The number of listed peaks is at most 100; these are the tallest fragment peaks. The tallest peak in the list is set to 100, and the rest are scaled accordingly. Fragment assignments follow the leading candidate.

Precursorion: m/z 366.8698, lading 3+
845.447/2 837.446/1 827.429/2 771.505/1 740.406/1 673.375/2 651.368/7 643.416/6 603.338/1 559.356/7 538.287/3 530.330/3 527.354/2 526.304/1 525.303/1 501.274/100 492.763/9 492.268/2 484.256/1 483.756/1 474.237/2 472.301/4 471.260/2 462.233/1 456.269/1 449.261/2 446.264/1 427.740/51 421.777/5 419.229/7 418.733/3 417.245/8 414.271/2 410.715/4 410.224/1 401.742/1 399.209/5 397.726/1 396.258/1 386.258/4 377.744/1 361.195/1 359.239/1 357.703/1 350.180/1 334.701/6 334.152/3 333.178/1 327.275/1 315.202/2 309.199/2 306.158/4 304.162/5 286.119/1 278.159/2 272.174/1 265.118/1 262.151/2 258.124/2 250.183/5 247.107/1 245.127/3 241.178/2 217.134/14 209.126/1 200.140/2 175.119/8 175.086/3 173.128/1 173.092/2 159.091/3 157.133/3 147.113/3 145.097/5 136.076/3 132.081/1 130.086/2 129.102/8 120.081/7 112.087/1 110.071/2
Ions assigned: 175.119 [y1], 262.151 [y2], 399.209 [y3], 278.159 [y4++], 334.701 [y5++], 427.740 [y6++], 501.274 [y7++], 245.127 [b2], 837.446 [b6], 419.229 [b6++], 538.287 [y4-NH3], 651.368 [y5-NH3], 418.733 [y6-H2O++], 492.268 [y7-H2O++], 492.763 [y7-NH3++], 410.224 [b6-H2O++], 410.715 [b6-NH3++], 217.134 [a2], 361.195 [precursor-NH3+++], 306.158 [int(FW-CO)], 334.152 [int(FW)], 456.269 [int(WLR)], 603.338 [int(FWLR)], 110.071 [immonium H], 112.087 [immonium R-NH3], 120.081 [immonium F], 159.091 [immonium W]
ID: PFWLRHSR
Probability correct: 0.99
Elemental formula: C52H75N17O10; Calculated mass: 1097.5883 Da; Explained intensity: 66%; Bond coverage: 7 of 7; Precursor neutral mass: 1097.588 Da; Residues the ladder does not order: none

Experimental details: Experimental condition: run type: standard. Fragment ions were generated by HCD. Material: synthetic peptides.